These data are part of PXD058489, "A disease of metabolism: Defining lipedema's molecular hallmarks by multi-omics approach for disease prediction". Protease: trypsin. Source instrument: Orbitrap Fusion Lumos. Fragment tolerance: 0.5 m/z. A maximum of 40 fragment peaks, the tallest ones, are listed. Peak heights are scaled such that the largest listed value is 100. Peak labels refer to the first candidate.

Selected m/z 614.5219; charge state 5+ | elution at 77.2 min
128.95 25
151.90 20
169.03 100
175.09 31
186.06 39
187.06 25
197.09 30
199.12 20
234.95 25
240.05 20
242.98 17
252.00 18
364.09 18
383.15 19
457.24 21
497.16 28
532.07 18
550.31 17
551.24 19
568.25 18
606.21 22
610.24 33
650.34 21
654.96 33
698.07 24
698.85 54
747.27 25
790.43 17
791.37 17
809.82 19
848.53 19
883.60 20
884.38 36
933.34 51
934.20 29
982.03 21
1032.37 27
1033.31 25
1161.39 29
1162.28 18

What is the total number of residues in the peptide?
It has 29 residues.

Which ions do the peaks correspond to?
mz,ion
175.09,y1 +R
383.15,y3 +AH
497.16,y4 +N
610.24,y5 +I
747.27,y6 +H
1032.37,y9 +VSV
698.85,y12 2+ +PHE
848.53,y15 2+ +DGQ
884.38,y16 2+ +A
982.03,y18 2+ +PV
654.96,y18 3+
186.06,b2 +GQ
242.98,b3 +G
169.03,b2-NH3
933.34,y8 or y17 2+
1161.39,y10 or b23 2+

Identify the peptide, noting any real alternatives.
GQGTVLLHNSVPVADGQPHEVSVHINAHR, probability 99%

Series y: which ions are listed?
y1, y3, y4, y5, y6, y9, y12, y15, y16 and y18.